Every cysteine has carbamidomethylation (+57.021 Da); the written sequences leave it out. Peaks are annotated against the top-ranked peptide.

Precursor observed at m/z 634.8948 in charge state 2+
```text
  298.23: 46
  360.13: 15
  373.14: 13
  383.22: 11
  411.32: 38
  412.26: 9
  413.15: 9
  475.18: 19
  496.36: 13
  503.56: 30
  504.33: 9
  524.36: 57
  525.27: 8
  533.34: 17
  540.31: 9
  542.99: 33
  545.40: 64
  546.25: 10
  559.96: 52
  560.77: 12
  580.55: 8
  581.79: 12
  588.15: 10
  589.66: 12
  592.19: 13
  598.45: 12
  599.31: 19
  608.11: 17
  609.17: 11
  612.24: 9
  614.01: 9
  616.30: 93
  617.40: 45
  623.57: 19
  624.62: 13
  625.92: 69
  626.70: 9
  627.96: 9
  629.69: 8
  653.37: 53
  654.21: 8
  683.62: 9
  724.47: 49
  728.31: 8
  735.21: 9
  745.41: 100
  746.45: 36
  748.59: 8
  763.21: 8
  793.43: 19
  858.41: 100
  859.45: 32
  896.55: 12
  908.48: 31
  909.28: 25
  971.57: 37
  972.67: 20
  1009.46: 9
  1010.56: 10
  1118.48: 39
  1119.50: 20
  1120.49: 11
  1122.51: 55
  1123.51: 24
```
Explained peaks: 298.23 -> b3 | 373.14 -> y3 or y7²⁺ | 383.22 -> a4 | 411.32 -> b4 | 496.36 -> a5 | 524.36 -> b5 | 525.27 -> b5 13C | 542.99 -> y10²⁺ | 545.40 -> y5 | 546.25 -> y5 13C | 599.31 -> y6-NH3 or y11²⁺ | 616.30 -> y6 | 617.40 -> y6 13C | 625.92 -> parent-H2O²⁺ | 653.37 -> b6 | 654.21 -> b6 13C | 724.47 -> b7 | 745.41 -> y7 | 746.45 -> y7 13C | 858.41 -> y8 | 859.45 -> y8 13C | 896.55 -> b9 | 971.57 -> y9 | 972.67 -> y9 13C | 1009.46 -> b10
Best hit: ALLLLEAN[Deamidated]GLIK (95%)
Calculated monoisotopic mass: 1267.7751 Da
Precursor error: -0.1 ppm
Bonds covered: 8 of 11
Order not shown by the fragments: A1-L2, N8-G9, I11-K12

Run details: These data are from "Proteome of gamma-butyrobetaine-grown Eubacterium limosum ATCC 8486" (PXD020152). Sample source (organism): Eubacterium limosum. Peptides were produced with trypsin as the protease. Measured on Orbitrap Fusion. Fragment masses are of low resolution, good to about 0.5 m/z.